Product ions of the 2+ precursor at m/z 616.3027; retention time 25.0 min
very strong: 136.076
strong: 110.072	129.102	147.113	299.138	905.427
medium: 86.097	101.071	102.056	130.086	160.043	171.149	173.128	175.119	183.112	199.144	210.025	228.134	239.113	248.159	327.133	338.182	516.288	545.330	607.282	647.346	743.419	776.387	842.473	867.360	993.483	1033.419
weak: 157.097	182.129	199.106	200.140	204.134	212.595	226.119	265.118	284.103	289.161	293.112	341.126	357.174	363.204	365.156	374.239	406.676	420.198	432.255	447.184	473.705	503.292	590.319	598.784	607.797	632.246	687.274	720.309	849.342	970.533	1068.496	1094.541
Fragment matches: 147.113: y1, 248.159: y2, 545.330: y5, 993.483: y9, 1094.541: y10, 239.113: b2, 687.274: b6, 129.102: y1-H2O, 130.086: y1-NH3, 867.360: b8-H2O, 607.797: precursor-NH3 2+, 102.056: E immonium, 110.072: H immonium
Putative peptide: HTGFDEPTVTK
Estimated confidence: 0.99
Alternative assignments: n/a
Calculated mass: 1230.5881 Da
Cleavages seen: 5 of 10
Observed mass: 1230.591 Da

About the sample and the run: Proteolysis: trypsin. Which instrument? Q Exactive HF.